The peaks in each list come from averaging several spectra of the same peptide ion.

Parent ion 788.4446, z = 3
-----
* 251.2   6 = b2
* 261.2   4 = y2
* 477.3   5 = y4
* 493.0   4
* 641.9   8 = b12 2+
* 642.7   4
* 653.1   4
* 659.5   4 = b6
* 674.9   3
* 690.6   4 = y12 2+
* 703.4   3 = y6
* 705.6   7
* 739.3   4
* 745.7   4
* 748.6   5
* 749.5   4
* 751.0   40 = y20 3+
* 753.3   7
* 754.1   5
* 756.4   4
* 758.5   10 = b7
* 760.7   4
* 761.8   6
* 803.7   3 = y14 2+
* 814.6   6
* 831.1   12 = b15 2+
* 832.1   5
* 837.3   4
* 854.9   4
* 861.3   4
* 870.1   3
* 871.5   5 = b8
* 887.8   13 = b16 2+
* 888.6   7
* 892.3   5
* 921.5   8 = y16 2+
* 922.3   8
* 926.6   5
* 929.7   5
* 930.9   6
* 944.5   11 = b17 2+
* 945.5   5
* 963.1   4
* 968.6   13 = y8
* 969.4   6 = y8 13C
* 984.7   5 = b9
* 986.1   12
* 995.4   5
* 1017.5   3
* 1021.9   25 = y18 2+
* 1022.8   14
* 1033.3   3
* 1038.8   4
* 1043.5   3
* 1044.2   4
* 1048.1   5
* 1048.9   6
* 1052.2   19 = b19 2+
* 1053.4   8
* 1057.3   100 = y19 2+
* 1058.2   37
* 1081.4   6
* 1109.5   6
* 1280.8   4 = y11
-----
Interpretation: IHAAEHVILVQAIHQIITDNK - confident, 99%
Modified residues: none
Protein match: Phosphoribosylglycinamide formyltransferase (ade5, Q9UUK7)
Position in protein: 187-207
Protein's organism: Schizosaccharomyces pombe
Order not fixed by the main ion series: A4-E5, Q11-A12, H14-Q15, T18-D19, N20-K21

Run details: Sampled organism(s): Schizosaccharomyces pombe. Peptides were fragmented with CID. MS2 resolution: low (0.5 m/z tolerance).